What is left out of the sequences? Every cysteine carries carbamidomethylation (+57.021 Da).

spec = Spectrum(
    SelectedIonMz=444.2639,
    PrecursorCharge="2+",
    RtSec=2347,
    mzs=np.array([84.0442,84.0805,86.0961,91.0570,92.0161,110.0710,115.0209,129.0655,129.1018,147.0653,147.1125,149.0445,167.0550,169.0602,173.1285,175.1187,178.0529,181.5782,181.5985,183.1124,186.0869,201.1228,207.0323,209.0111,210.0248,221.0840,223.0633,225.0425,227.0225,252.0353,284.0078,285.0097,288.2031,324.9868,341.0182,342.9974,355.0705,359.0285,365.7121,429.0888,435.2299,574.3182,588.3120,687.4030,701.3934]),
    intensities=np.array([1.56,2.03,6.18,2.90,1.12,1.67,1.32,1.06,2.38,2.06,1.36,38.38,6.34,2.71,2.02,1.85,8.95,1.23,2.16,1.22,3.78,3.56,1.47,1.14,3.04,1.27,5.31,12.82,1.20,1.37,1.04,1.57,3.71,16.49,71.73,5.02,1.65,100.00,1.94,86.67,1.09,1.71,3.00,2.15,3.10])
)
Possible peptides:
1. VTIAEQVK, probable
Modified residues: none
Precursor error: +1.0 ppm
Bond coverage: 3 of 7
Protein match: Dystrophin-related protein 2 (DRP2, Q13474)
Position in protein: 598-605
Taxon: Homo sapiens
Peak assignments:
84.0442: immonium E-H2O
84.0805: immonium K-NH3
86.0961: immonium L/I
129.1018: y1-H2O
147.1125: y1
173.1285: a2
183.1124: b2-H2O
201.1228: b2
574.3182: y5
687.4030: y6

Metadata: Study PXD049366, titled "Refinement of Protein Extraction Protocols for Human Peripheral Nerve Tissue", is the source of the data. Sample from Homo sapiens. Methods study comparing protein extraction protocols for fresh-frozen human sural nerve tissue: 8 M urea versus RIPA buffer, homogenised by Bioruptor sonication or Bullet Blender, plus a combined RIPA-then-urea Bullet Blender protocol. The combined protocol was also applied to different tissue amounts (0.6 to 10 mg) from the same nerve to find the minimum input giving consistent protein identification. Conditions of this sample: material: sural nerve tissue, fresh frozen; extract: RIPA buffer then 8 M urea, Bullet Blender; dose: 600 µg tissue. Proteins were digested with trypsin. Fragmentation: HCD; instrument: Orbitrap Eclipse.